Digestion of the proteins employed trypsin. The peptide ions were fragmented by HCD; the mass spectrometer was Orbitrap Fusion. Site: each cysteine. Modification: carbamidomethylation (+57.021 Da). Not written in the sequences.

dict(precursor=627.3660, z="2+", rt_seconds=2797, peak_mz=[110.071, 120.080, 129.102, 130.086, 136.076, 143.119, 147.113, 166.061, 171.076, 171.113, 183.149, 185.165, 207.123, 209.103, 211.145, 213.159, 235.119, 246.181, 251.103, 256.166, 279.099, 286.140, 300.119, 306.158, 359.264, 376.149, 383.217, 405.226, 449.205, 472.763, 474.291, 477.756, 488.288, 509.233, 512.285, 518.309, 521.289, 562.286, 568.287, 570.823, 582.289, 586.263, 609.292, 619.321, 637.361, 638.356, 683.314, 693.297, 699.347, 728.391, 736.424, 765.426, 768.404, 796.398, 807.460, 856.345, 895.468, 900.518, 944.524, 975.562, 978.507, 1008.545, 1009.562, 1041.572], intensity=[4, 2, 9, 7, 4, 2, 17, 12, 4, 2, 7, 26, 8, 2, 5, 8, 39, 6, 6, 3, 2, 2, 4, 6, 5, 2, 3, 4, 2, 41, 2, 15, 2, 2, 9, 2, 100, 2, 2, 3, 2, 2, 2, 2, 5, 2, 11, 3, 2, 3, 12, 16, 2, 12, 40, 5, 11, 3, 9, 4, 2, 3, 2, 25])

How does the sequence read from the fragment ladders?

A precursor at m/z 627.3660 with charge 2+ means a neutral mass of 1252.717 Da.

With water plus a proton (19.018) as the starting point, the y ladder from the C-terminus reads:
y1 147.113: +128.095 = K
y2 246.181: +99.068 = V
y3 359.264: +113.083 = L/I
y4 474.291: +115.027 = D
y5 637.361: +163.070 = Y
y6 736.424: +99.063 = V
y7 807.460: +71.036 = A
y8 944.524: +137.064 = H
y9 1041.572: +97.048 = P
Subtracting the last y ion from MH+: 212.15 = possibly L/I + V

b series from the N-terminal end, starting value H+ (1.007):
b2 213.159: +212.152 = possibly L/I + V
b? 518.309: +305.150 = residues not identified by this step
b? 895.468: +377.159 = residues not identified by this step
b? 1008.545: +113.077 = L/I
Last b ion to MH+ minus water: 227.17 = possibly K + V

Partial sequence: <gap 212.152>PHAVYDLVK. L = Leu or Ile.

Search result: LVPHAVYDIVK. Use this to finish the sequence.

212.152: LV, 212.152 by calculation
Its calculated mass is 1252.718 Da, and the precursor gives 1252.717.

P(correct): 0.99
Matched peaks:
521.29 → y9(2+)
472.76 → y8(2+)
807.46 → y7
235.12 → int. PH
185.17 → a2
1041.57 → y9
147.11 → y1
736.42 → y6
895.47 → b8
683.31 → int. PHAVYD
944.52 → y8
512.29 → y9-H2O(2+)
129.10 → y1-H2O
213.16 → b2
207.12 → int. PH-CO
130.09 → y1-NH3
246.18 → y2
251.10 → int. YD-CO
306.16 → int. PHA
637.36 → y5
359.26 → y3
405.23 → int. VPHA
136.08 → immonium Y
110.07 → immonium H
570.82 → y10(2+)
1008.55 → b9
449.21 → int. AVYD
568.29 → int. PHAVY
143.12 → int. AV-CO
279.10 → int. YD
209.10 → int. HA
474.29 → y4
171.11 → int. AV
518.31 → b5